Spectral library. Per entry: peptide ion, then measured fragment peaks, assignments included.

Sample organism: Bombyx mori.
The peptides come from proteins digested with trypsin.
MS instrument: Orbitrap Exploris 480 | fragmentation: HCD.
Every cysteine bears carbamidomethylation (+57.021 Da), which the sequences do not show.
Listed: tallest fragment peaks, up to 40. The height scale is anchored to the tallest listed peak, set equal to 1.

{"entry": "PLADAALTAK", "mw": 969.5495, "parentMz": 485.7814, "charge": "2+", "mz": [110.07,120.08,129.10,130.07,130.09,136.08,147.11,159.09,170.06,175.12,183.15,185.17,187.14,211.14,218.15,226.08,258.11,280.13,282.18,298.21,319.20,329.15,331.24,359.20,385.15,397.21,432.28,442.23,444.32,472.30,525.27,557.40,574.36,585.38,628.44,689.39,701.40,760.42,872.46,873.51], "I": [0.064,0.075,0.237,0.121,0.132,0.078,0.261,0.110,0.146,0.176,1.000,0.084,0.085,0.298,0.181,0.086,0.094,0.070,0.071,0.063,0.222,0.117,0.091,0.319,0.099,0.086,0.088,0.088,0.084,0.080,0.075,0.072,0.132,0.066,0.119,0.144,0.079,0.578,0.156,0.288], "ann": ["","","y1-18","","y1-17","","y1","","","","a2","","","b2","y2","","internal ADA","","b3","","y3","internal ADAA","","","","b4","y4","","","","","","y6","","","y7","","y8","","y9"]}
ID confidence: 0.99

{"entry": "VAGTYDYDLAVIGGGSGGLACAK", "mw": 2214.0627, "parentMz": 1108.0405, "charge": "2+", "mz": [171.11,175.12,306.16,311.17,378.18,380.20,449.22,490.19,508.20,562.31,589.26,607.27,619.33,676.35,677.32,749.41,763.38,777.43,786.29,820.40,877.42,881.37,885.36,899.39,934.44,970.42,980.44,998.45,1047.53,1051.47,1069.48,1090.56,1111.49,1139.62,1146.60,1217.63,1330.72,1445.75,1608.81,1723.84], "I": [0.088,0.104,0.073,0.077,0.227,0.133,0.225,0.075,0.080,0.073,0.073,0.084,0.075,0.122,0.069,0.105,0.083,0.084,0.072,0.134,0.235,0.079,0.075,0.094,1.000,0.088,0.071,0.076,0.759,0.088,0.094,0.086,0.067,0.081,0.437,0.373,0.145,0.163,0.070,0.091], "ann": ["b2","","","b4-18","y3","","y4","","","y5","b6-18","b6","y6","y7","","","y8","","","y9","y10","","b8","","y11","","b9-18","b9","y12","b10-18","b10","","","","y13","y14","y15","y16","y17","y18"]}
ID confidence: 0.99